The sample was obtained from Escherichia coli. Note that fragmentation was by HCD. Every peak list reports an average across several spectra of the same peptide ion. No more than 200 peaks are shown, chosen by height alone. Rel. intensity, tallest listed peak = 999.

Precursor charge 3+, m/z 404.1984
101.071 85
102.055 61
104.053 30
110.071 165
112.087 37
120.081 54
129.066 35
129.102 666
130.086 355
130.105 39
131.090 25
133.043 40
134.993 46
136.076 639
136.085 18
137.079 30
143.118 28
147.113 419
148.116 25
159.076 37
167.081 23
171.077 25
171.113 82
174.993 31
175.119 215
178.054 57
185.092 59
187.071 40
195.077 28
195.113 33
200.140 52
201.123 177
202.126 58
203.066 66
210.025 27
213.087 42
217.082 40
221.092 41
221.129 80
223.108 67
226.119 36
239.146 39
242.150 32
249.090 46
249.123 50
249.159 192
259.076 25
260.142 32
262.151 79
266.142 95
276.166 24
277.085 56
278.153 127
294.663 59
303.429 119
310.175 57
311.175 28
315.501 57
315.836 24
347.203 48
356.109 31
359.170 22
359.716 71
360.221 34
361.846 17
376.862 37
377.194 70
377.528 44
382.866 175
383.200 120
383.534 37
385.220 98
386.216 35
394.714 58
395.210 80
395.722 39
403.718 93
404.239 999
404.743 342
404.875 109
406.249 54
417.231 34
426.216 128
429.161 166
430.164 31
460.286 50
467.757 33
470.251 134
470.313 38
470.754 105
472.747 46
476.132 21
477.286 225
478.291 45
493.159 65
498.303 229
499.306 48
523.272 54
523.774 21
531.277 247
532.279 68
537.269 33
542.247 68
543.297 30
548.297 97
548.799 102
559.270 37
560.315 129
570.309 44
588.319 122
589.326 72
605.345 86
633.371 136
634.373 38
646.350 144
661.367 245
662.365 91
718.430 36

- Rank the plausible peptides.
  * M[+15.9949]ETDLQAKMK (confident)

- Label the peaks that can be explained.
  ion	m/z
immonium Q	101.071
immonium E	102.055
immonium M	104.053
y1-H2O	129.102
y1-NH3	130.086
y1-H2O M+1	130.105
y1-NH3 M+1	131.090
y1	147.113
y1 M+1	148.116
y3-NH3^2+	195.113
b2-CH4SO	213.087
y4^2+	239.146
a2	249.090
b2-H2O	259.076
y2-H2O	260.142
b2	277.085
y2	278.153
y5-NH3^2+	294.663
y6^2+	359.716
y6^2+ M+1	360.221
p-CH4SO^3+	382.866
p-CH4SO^3+ M+1	383.200
p-CH4SO^3+ M+2	383.534
y3	406.249
y7^2+	417.231
b4-CH4SO	429.161
b4-CH4SO M+1	430.164
y8^2+	467.757
y4	477.286
y4 M+1	478.291
b4	493.159
y9-H2O^2+	523.272
y9-H2O^2+ M+1	523.774
b5-CH4SO	542.247
y5-NH3	588.319
y5-NH3 M+1	589.326
y5	605.345
y6	718.430

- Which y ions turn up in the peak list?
  y1, y2, y3, y4, y5, y6, y7 and y8.

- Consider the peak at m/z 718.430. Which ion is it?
  The ion observed at m/z 718.430 is y6. It represents the last 6 residues (LQAKMK), charge 1+.